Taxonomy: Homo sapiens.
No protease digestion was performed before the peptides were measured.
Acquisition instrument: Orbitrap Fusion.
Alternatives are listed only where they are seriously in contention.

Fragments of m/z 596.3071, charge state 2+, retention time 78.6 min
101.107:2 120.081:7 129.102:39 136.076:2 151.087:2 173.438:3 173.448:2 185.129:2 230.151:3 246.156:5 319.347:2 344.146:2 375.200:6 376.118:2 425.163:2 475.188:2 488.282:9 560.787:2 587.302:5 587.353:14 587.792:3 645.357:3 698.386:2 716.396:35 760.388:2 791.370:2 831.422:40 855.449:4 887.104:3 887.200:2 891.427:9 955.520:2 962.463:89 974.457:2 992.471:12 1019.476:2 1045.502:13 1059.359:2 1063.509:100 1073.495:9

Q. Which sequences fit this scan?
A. {"KTMDEVIERA": "99%"}

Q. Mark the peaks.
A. 101.107 (a1); 230.151 (b2); 246.156 (y2); 344.146 (internal-DEV); 375.200 (y3); 376.118 (internal-MDE); 475.188 (internal-MDEV); 488.282 (y4); 587.302 (precursor-H2O^2); 587.353 (y5); 587.792 (precursor-NH3^2); 698.386 (y6-H2O); 716.396 (y6); 831.422 (y7); 962.463 (y8); 1045.502 (y9-H2O); 1063.509 (y9)

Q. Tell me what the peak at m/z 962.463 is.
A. The peak at m/z 962.463 comes from y8, that is, the last 8 residues (MDEVIERA), charge 1+.

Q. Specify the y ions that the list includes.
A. y2, y3, y4, y5, y6, y7, y8 and y9.

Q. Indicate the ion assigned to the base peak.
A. m/z 1063.509 is assigned as y9, that is, the last 9 residues (TMDEVIERA), charge 1+.

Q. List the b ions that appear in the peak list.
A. b2.